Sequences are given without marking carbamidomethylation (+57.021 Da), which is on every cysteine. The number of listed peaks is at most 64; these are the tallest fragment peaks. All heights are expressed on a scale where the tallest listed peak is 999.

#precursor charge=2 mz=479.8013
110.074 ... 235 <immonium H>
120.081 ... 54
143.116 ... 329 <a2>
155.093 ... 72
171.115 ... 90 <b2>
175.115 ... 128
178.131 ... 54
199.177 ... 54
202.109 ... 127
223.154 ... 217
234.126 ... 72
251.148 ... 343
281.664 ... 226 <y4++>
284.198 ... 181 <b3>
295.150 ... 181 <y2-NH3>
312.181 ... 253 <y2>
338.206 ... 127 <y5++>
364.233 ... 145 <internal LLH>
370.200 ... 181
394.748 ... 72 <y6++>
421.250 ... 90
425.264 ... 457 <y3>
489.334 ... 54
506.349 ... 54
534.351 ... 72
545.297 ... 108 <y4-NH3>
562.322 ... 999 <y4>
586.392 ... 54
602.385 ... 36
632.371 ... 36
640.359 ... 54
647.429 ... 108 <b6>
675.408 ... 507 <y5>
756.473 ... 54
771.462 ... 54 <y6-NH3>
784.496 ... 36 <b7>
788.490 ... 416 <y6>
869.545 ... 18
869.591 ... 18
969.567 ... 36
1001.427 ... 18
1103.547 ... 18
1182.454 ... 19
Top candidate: GLLLHIHR (confidence 0.99)
Monoisotopic mass: 957.5872 Da; Precursor mass error: +0.9 ppm; Matched intensity: 70%; Protein: Ribulose bisphosphate carboxylase large chain (rbcL, O03042); Protein positions: 288-295; Protein's organism: Arabidopsis thaliana; Precursor neutral mass: 957.588 Da

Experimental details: Sample species: Arabidopsis thaliana. The sample was digested using trypsin. Measurements were performed with TripleTOF 5600 as the instrument.